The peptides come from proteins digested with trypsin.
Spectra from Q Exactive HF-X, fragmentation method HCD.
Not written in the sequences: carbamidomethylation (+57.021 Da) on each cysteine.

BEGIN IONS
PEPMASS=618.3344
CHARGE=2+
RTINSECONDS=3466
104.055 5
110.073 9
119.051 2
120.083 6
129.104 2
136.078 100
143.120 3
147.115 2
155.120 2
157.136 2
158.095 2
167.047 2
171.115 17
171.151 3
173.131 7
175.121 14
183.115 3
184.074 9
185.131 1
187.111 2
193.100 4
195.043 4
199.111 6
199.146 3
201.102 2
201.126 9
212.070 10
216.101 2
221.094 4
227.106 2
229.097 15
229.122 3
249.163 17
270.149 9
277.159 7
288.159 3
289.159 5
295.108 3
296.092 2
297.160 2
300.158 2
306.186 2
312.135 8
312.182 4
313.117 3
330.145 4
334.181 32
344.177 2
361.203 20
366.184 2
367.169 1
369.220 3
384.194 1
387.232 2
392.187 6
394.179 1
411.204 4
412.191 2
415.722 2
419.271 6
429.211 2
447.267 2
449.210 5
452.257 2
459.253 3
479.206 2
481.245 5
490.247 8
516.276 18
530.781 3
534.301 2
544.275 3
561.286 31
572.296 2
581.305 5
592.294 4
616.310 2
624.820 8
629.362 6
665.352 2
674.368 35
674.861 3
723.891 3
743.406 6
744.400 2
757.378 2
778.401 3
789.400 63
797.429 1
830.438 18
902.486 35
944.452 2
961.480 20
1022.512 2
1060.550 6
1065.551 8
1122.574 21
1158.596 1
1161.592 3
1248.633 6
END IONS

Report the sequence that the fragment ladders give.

The neutral mass is 1234.654 Da for the 2+ precursor at m/z 618.3344.

Take water plus a proton (19.018) as the start and read the y series from the C-terminus:
y1 175.121: +156.103 = R
y2 361.203: +186.082 = W
y3 490.247: +129.044 = E
y4 561.286: +71.039 = A
y5 674.368: +113.082 = L/I
y6 789.400: +115.032 = D
y7 902.486: +113.086 = L/I
y8 1065.551: +163.065 = Y
y9 1122.574: +57.023 = G
Step from the final y ion to the whole peptide (MH+): 113.09 = L/I

b series | from N-terminus | start H+ (1.007):
b2 171.115: +170.108 = a mass that would fit A + V, or G + L/I
b3 334.181: +163.066 = Y
b4 447.267: +113.086 = L/I

Peptide: LGYLDIAEWR | calculated mass: 1234.635 Da. Telling L from I takes more than these masses.

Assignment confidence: high, 99%
Labelled peaks:
- 136.08: Y immonium
- 789.40: y6
- 902.49: y7
- 674.37: y5
- 334.18: b3
- 561.29: y4
- 1122.57: y9
- 361.20: y2
- 171.12: b2
- 249.16: internal-YL-CO
- 175.12: y1
- 201.13: internal-LD-CO
- 1065.55: y8
- 490.25: y3
- 277.16: internal-YL
- 392.19: internal-YLD
- 419.27: a4
- 449.21: internal-GYLD
- 193.10: internal-GY-CO
- 221.09: internal-GY
- 143.12: a2
- 229.12: internal-LD
- 344.18: y2-NH3
- 158.10: y1-NH3
- 300.16: internal-DIA
- 447.27: b4
- 157.14: internal-IA-CO
- 306.19: a3
- 185.13: internal-IA